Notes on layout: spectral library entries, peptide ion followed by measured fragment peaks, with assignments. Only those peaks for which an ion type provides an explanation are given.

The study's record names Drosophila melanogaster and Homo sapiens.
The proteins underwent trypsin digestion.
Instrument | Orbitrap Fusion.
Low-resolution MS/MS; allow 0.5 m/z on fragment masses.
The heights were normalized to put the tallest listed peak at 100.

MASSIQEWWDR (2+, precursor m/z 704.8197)
m=159.3 h=8 <immonium W>
m=175.3 h=92 <y1>
m=203.3 h=45 <b2>
m=272.3 h=8 <b3-H2O or y2-H2O>
m=290.3 h=31 <y2 or b3>
m=359.2 h=27 <b4-H2O>
m=377.2 h=7 <b4>
m=451.4 h=9 <y6-H2O^2>
m=460.4 h=5 <y6^2>
m=462.3 h=9 <a5>
m=472.3 h=9 <b5-H2O>
m=476.3 h=30 <y3>
m=477.3 h=5 <y3 13C>
m=662.3 h=49 <y4>
m=663.3 h=15 <y4 13C>
m=696.1 h=6 <precursor-H2O^2>
m=773.3 h=6 <y5-H2O>
m=791.3 h=49 <y5>
m=792.3 h=18 <y5 13C>
m=901.4 h=10 <y6-H2O>
m=902.3 h=21 <y6-NH3>
m=903.3 h=8 <y6-NH3 13C>
m=919.4 h=100 <y6>
m=920.3 h=42 <y6 13C>
m=1032.4 h=29 <y7>
m=1033.4 h=14 <y7 13C>
m=1119.5 h=29 <y8 or b9>
m=1206.5 h=37 <y9>
m=1207.5 h=22 <y9 13C>
m=1277.5 h=9 <y10>
Conf.: very strong

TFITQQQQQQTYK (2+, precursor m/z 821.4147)
m=129.1 h=73 <y1-H2O>
m=136.0 h=50 <immonium Y>
m=147.0 h=45 <y1>
m=221.2 h=73 <a2>
m=249.1 h=100 <b2>
m=310.2 h=31 <y2>
m=362.3 h=25 <b3>
m=411.2 h=40 <y3>
m=539.2 h=38 <y4>
m=667.1 h=26 <y5>
m=701.4 h=34 <b6-H2O>
m=795.3 h=32 <y6>
m=906.3 h=23 <y7-NH3>
m=923.2 h=30 <y7>
m=1051.3 h=35 <y8>
Conf.: very strong

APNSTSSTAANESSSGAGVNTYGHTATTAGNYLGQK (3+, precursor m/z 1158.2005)
m=141.1 h=33 <a2>
m=169.1 h=32 <b2>
m=283.2 h=18 <b3>
m=332.2 h=58 <y3>
m=370.1 h=26 <b4>
m=445.3 h=39 <y4>
m=453.2 h=32 <b5-H2O>
m=471.1 h=24 <b5>
m=558.2 h=20 <b6>
m=608.3 h=23 <y5>
m=681.5 h=22 <y13^2>
m=710.1 h=33 <y14^2>
m=728.2 h=22 <b8-H2O>
m=779.3 h=29 <y7>
m=817.2 h=21 <b9>
m=850.3 h=24 <y8>
m=899.0 h=28 <y17^2>
m=951.4 h=19 <y9>
m=977.1 h=48 <y19^2>
m=1041.1 h=24 <y21^2>
m=1084.8 h=33 <y22^2>
m=1123.4 h=29 <y11>
m=1124.5 h=22 <y11 13C>
m=1128.2 h=28 <y23^2>
m=1134.9 h=100 <y35^3>
Conf.: very strong

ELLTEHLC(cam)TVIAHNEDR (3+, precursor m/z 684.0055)
m=175.1 h=46 <y1>
m=215.1 h=86 <a2>
m=243.1 h=33 <b2>
m=290.1 h=23 <y2>
m=335.6 h=34 <y5^2>
m=371.2 h=29 <y6^2>
m=457.2 h=20 <b4>
m=488.9 h=27 <y12^3>
m=533.2 h=35 <y4>
m=565.5 h=23 <y14^3>
m=568.2 h=21 <b5-H2O>
m=603.3 h=44 <y15^3>
m=641.2 h=24 <y16^3>
m=670.2 h=59 <y5>
m=671.1 h=25 <y5 13C>
m=678.1 h=100 <precursor-H2O^3>
m=732.9 h=61 <y12^2>
m=741.2 h=78 <y6>
m=742.3 h=29 <y6 13C>
m=797.3 h=23 <y13^2>
m=847.8 h=54 <y14^2>
m=854.3 h=63 <y7>
m=855.3 h=24 <y7 13C>
m=904.5 h=52 <y15^2>
Conf.: very strong